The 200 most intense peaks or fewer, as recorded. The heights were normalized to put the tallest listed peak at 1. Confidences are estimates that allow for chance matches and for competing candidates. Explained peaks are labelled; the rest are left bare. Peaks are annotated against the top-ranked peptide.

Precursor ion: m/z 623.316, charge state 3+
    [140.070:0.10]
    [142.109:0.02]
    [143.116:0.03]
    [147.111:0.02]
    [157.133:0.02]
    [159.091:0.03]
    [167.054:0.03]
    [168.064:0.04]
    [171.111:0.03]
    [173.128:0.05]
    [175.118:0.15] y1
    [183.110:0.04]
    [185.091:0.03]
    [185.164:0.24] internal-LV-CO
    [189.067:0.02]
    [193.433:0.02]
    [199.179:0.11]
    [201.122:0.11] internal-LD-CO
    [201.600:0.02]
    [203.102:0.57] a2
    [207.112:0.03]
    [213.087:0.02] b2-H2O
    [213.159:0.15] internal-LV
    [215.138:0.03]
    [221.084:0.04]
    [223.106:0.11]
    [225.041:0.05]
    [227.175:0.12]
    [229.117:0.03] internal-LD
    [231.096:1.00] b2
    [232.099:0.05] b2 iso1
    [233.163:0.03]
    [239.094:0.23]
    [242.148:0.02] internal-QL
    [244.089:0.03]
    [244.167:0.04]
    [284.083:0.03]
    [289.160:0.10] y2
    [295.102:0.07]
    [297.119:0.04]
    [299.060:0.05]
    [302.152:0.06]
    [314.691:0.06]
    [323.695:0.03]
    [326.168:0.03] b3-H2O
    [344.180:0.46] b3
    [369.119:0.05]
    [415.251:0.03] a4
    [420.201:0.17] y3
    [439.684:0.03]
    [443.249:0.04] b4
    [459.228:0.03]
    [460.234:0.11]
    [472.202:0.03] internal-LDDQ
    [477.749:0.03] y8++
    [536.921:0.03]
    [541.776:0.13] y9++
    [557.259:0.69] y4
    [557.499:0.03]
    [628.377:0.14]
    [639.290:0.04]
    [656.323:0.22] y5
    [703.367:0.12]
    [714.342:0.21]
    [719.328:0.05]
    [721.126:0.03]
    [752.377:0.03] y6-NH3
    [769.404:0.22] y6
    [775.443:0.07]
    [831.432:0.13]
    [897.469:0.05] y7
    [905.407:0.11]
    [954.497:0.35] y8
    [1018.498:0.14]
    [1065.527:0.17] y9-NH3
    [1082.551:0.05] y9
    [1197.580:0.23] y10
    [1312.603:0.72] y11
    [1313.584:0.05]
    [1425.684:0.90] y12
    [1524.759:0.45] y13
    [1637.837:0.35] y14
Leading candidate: TELVLDDQGQLVHMNR
Est. probability: 0.99
Modifications: none
Elemental formula: C78H130N24O27S
Calculated monoisotopic mass: 1866.9258 Da
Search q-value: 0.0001
Taxon: Homo sapiens
Measured neutral mass: 1866.926 Da
Residues whose order the peaks leave open: T1-E2

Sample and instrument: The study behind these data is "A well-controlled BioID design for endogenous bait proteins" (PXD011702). The material is from Homo sapiens. Digestion was done with trypsin. MS instrument: Q Exactive. Fragments with a clear isotope pattern were recalculated as singly charged ions.